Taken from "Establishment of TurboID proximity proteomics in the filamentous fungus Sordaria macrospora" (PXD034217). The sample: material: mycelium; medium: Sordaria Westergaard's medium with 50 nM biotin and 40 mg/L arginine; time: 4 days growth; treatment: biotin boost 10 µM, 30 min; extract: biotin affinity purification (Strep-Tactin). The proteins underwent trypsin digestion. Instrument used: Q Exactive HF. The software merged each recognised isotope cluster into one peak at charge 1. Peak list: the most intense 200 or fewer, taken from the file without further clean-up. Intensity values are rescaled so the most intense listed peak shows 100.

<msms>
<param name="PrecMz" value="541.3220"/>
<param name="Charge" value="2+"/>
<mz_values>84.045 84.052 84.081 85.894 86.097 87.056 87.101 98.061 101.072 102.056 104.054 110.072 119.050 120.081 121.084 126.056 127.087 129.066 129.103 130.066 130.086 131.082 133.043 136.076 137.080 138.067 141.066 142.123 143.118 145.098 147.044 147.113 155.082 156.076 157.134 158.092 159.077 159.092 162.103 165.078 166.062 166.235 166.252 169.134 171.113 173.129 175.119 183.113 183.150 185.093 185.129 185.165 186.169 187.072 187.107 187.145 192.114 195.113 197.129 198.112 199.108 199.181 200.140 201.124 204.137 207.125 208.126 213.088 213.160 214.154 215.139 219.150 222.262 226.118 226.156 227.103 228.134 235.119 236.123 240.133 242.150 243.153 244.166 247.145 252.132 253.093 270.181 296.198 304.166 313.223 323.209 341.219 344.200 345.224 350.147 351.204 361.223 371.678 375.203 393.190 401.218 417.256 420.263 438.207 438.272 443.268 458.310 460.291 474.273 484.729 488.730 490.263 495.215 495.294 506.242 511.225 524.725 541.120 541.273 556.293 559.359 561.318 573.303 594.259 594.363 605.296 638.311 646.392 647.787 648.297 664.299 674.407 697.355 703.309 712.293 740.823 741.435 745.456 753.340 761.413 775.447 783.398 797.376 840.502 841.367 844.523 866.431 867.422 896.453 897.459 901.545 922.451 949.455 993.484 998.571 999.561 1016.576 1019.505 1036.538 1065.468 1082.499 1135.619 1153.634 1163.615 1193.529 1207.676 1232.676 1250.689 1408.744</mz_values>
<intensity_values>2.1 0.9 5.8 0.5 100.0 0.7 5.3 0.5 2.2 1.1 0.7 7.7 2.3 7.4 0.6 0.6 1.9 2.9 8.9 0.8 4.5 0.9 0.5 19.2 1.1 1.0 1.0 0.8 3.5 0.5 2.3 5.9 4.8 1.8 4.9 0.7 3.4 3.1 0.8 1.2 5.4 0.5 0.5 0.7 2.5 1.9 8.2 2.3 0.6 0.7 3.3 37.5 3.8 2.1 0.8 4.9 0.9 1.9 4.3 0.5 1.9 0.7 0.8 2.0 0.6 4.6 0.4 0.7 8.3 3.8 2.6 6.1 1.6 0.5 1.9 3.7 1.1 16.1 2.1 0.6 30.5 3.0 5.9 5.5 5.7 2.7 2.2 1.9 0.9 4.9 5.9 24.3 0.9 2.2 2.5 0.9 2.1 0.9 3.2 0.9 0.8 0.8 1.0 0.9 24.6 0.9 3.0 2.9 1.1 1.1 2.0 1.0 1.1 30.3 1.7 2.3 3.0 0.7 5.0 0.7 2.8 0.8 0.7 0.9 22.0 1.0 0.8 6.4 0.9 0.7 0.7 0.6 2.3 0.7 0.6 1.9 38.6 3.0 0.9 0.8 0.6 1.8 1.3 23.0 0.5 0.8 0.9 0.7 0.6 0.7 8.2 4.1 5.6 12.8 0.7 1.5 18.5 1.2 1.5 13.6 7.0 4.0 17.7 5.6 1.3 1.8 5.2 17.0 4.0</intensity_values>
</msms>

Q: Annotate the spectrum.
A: 147.113: y1 +K | 244.166: y2 +P | 438.272: y4 +PP | 495.294: y5 +G | 594.363: y6 +V | 840.502: y8 +VF | 129.066: b2 +AG | 242.150: b3 +I | 341.219: b4 +V | 741.435: b8 | 129.103: y1-H2O | 130.086: y1-NH3 | 226.156: y2-H2O | 420.263: y4-H2O | 323.209: b4-H2O | 101.072: a2 | 214.154: a3 | 313.223: a4 | 127.087: internal GP-CO | 143.118: internal GI-CO | 155.082: internal GP | 171.113: internal GI | 185.165: internal IV-CO | 195.113: internal PP | 213.160: internal IV | 219.150: internal VF-CO | 247.145: internal VF | 270.181: internal GIV | 304.166: internal FVG | 351.204: internal VGPP | 401.218: internal FVGP | 84.081: imm K-NH3 | 86.097: imm L/I | 120.081: imm F | 87.101: imm L/I isotope | 121.084: imm F isotope | 186.169: internal IV-CO isotope | 243.153: b3 isotope

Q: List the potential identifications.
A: AGIVFVGPPPK (very strong)

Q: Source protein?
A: Uncharacterized protein (SMACR_01282, A0A8S8ZXI4), residues 146 to 156.

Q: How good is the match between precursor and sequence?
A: Error -3.4 ppm vs. calculated m/z 541.3239.

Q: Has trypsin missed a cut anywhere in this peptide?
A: Missed sites: 0.

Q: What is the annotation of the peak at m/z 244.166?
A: m/z 244.166 is identified as y2, representing the last 2 residues (PK), charge 1+.